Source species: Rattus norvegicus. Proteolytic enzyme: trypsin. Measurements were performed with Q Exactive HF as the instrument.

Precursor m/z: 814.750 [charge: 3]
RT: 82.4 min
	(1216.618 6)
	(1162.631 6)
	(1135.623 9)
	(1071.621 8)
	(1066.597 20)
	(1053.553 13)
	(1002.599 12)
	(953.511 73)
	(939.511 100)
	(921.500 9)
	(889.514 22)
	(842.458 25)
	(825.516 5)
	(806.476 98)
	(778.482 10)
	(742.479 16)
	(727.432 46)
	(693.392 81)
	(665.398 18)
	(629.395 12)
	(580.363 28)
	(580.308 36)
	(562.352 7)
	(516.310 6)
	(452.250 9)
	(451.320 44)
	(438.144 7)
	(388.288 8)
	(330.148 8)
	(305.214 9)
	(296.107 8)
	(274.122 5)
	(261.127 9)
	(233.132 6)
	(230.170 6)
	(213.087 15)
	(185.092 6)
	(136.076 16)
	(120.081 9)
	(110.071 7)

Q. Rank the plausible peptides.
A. [TMTpro]-M[Oxidation]QLIM[Oxidation]LC[Carbamidomethyl]YNPDFEK[TMTpro]
ID confidence: 99%
Close rivals: -

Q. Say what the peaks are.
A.
- y1, 451.32
- y2, 580.36
- y3, 727.43
- y4, 842.46
- y5, 939.51
- y6, 1053.55
- y7, 1216.62
- b1, 452.25
- b2, 580.31
- b3, 693.39
- b4, 806.48
- b5, 953.51
- b6, 1066.60
- y2-H2O, 562.35
- y5-H2O, 921.50
- b2-CH4SO, 516.31
- b3-CH4SO, 629.40
- b4-CH4SO, 742.48
- b5-CH4SO, 889.51
- b6-CH4SO, 1002.60
- b7-CH4SO, 1162.63
- a3, 665.40
- a4, 778.48
- PD-CO internal, 185.09
- PD internal, 213.09
- IM[Oxidation]-CO internal, 233.13
- IM[Oxidation] internal, 261.13
- LC[Carbamidomethyl] internal, 274.12
- C[Carbamidomethyl]YN internal, 438.14
- immonium F, 120.08
- immonium Y, 136.08
- tag ion, 305.21

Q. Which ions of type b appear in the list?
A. b1, b2, b3, b4, b5 and b6.

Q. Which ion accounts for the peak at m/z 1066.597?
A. Ion b6 is the peak at m/z 1066.597: the first 6 residues (MQLIML), charge 1+.